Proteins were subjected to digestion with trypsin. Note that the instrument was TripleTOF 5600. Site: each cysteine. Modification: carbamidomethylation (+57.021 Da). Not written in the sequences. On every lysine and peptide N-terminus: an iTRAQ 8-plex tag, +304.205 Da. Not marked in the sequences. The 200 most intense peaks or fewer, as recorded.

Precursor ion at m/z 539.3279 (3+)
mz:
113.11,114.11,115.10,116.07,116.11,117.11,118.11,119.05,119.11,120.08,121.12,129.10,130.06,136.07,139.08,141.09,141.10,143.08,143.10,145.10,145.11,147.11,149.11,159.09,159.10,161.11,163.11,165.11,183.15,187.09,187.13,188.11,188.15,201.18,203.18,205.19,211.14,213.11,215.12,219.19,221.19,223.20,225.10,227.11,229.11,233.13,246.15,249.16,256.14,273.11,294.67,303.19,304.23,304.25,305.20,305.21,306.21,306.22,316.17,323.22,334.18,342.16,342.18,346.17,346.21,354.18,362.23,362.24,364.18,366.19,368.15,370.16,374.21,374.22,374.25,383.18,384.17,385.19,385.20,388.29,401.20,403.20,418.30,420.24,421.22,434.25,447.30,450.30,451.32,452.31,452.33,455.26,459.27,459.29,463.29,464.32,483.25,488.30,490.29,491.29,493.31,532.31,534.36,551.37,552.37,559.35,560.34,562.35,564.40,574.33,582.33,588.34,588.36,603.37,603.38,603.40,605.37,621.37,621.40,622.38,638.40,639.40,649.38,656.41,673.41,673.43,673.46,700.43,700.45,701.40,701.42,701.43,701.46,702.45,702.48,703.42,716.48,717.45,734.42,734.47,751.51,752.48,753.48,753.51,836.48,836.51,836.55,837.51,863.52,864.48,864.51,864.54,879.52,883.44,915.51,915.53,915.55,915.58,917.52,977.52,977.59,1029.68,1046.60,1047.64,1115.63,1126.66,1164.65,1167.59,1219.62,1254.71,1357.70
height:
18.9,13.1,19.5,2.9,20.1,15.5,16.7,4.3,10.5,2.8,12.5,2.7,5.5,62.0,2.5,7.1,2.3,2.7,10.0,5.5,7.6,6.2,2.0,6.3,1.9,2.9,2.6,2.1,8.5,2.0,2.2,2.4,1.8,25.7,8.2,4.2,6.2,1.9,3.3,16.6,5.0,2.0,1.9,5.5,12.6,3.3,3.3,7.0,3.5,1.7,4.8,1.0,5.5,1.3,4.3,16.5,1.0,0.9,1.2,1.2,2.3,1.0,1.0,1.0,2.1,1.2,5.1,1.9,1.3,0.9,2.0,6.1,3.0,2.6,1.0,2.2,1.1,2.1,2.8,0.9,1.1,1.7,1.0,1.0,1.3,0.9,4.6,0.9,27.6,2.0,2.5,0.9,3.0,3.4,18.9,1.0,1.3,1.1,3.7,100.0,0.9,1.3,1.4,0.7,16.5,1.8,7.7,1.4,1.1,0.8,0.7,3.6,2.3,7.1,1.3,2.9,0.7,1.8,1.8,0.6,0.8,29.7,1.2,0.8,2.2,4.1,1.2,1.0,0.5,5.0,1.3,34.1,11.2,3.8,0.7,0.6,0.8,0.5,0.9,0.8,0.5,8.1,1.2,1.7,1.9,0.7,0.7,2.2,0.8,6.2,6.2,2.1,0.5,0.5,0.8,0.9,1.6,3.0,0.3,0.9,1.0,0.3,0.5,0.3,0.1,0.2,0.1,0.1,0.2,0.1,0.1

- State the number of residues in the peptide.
  Residues: 8.

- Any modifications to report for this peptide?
  No.

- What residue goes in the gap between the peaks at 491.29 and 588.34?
  The gap equals 97.05 and corresponds to proline (P), which has a residue mass of 97.05.

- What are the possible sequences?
  WPLYLSTK
Confidence in the match: near certain

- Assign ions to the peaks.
  113.11: reporter; 114.11: reporter; 115.10: reporter; 116.11: reporter; 117.11: reporter; 118.11: reporter; 119.11: reporter; 121.12: reporter; 136.07: immonium Y; 305.21: cleaved tag; 374.21: int(PLY); 451.32: y1; 463.29: a1; 491.29: b1; 534.36: y2-H2O; 552.37: y2; 560.34: a2; 588.34: b2; 639.40: y3; 673.43: a3; 701.43: b3; 734.47: y4-H2O; 752.48: y4; 753.48: y4 isotope; 864.48: b4; 915.55: y5; 1046.60: b6-H2O

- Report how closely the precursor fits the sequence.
  Since the calculated m/z is 539.3271, the error works out to +1.5 ppm.